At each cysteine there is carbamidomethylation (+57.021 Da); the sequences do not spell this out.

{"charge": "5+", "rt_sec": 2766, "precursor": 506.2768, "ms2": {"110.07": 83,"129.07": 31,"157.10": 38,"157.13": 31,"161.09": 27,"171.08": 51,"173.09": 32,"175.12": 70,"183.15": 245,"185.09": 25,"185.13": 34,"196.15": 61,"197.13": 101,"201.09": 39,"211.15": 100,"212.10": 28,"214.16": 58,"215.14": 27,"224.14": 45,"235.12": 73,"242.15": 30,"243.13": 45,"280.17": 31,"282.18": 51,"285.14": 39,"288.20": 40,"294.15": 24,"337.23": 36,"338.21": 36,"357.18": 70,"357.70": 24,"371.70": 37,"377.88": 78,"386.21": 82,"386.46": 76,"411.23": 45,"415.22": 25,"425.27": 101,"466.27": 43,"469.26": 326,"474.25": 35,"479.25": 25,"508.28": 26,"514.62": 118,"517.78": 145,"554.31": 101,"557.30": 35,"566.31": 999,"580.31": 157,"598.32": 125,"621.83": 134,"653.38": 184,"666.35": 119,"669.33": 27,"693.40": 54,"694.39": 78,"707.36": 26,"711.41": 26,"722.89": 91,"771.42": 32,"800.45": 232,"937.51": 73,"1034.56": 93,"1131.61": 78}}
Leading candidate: QILENLSTSPLAEPPHFVEHIR - 99%
Modified residues: none | Chemical formula: C114H179N31O34 | Calculated monoisotopic mass: 2526.3231 Da | Precursor mass error: +9.7 ppm | Explained intensity: 87% | Taxon: Homo sapiens | Measured neutral mass: 2526.348 Da | Order not fixed by the main ion series: Q1-I2, L3-N5, S7-S9, A12-E13
Fragment assignments:
110.07 imm. H
157.10 SP-CO internal
157.13 LA-CO internal
173.09 AE-CO internal
175.12 y1
183.15 PL-CO internal
185.09 SP internal
185.13 LA internal
201.09 AE internal
211.15 PL internal
214.16 a2
215.14 LE-CO internal
224.14 b2-H2O
235.12 PH internal
242.15 b2
243.13 LE internal
282.18 PLA internal
285.14 HF internal
288.20 y2
337.23 b3-H2O
338.21 b3-NH3
357.18 LEN internal
377.88 y9+++
411.23 PLAE internal
425.27 y3
466.27 b4-H2O
469.26 y7++
508.28 PLAEP internal
514.62 y13+++
517.78 y8++
554.31 y4
557.30 y9-H2O++
566.31 y9++
580.31 b5-H2O
598.32 b5
621.83 y10-H2O++
653.38 y5
666.35 y11++
693.40 b6-H2O
694.39 b6-NH3
707.36 PPHFVE internal
711.41 b6
722.89 y12++
771.42 y13++
800.45 y6
937.51 y7
1034.56 y8
1131.61 y9

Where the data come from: The sample analysed here came from Homo sapiens. The proteins were cleaved with trypsin. Ions fragmented via HCD.